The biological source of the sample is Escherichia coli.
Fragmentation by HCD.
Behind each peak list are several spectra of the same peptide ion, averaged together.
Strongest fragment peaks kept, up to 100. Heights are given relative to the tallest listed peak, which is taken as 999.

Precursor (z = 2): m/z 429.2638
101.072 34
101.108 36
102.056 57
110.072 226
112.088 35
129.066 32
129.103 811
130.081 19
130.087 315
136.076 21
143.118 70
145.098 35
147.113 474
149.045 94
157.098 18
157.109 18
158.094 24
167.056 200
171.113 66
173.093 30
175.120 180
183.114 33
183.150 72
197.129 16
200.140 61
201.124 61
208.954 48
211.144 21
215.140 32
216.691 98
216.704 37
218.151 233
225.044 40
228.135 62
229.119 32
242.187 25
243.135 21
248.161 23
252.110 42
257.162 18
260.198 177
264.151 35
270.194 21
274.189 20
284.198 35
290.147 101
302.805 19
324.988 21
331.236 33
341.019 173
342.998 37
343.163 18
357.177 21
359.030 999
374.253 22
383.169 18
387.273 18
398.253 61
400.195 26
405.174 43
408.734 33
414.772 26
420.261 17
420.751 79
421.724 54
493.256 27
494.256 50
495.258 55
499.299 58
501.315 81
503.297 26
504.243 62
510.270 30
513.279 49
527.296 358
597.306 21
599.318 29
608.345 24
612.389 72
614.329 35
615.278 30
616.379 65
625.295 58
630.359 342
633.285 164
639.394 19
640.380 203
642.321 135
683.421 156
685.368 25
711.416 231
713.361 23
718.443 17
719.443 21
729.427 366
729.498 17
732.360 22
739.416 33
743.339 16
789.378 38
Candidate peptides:
1) RLQELAK (medium)
Annotation:
y1-H2O 129.10
y1 147.11
b4 527.30
y1-NH3 130.09
y2 218.15
b6 711.42
b5 640.38
a6 683.42
prec-NH3++ 420.75
a5 612.39
y2-H2O 200.14
b3 398.25
y2-NH3 201.12
a4 499.30
imm E 102.06
imm K 101.11
b4++ 264.15
imm R-NH3 112.09
imm Q 101.07
y3 331.24
b4-NH3 510.27
b2 270.19
prec-H2O++ 420.26